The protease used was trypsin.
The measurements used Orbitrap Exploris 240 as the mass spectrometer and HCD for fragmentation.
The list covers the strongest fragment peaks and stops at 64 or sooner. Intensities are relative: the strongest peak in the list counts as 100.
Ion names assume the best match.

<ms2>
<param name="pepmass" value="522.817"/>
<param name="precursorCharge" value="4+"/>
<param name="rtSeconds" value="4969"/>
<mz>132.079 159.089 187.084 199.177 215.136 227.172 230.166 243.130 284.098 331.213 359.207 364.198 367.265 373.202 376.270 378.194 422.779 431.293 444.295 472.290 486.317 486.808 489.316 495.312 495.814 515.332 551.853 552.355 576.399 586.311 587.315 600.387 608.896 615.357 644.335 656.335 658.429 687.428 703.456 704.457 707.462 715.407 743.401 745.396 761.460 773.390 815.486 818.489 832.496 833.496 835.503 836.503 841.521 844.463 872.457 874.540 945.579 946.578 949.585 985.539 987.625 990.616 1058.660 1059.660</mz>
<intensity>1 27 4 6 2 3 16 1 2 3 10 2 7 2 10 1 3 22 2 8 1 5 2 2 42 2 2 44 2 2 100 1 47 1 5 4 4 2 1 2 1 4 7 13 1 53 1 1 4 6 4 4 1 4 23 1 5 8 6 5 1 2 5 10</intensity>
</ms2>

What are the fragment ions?
376.270 y1; 367.265 y2(2+); 431.293 y3(2+); 990.616 y4; 495.814 y4(2+); 552.355 y5(2+); 608.896 y6(2+); 658.429 y7(2+); 359.207 b1; 472.290 b2; 587.315 b3; 773.390 b4; 872.457 b5; 985.539 b6; 422.779 y3-NH3(2+); 486.808 y4-H2O(2+); 600.387 y6-NH3(2+); 331.213 a1; 444.295 a2; 745.396 a4; 844.463 a5; 199.177 int(LL-CO); 215.136 int(LE-CO); 227.172 int(LL); 243.130 int(LE); 486.317 int(QK(+229.16)); 615.357 int(EQK(+229.16)); 159.089 imm. W; 230.166 whole tag

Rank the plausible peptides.
1) (+229.16)-EIDWVLLEQK(+229.16)K(+229.16) (near certain)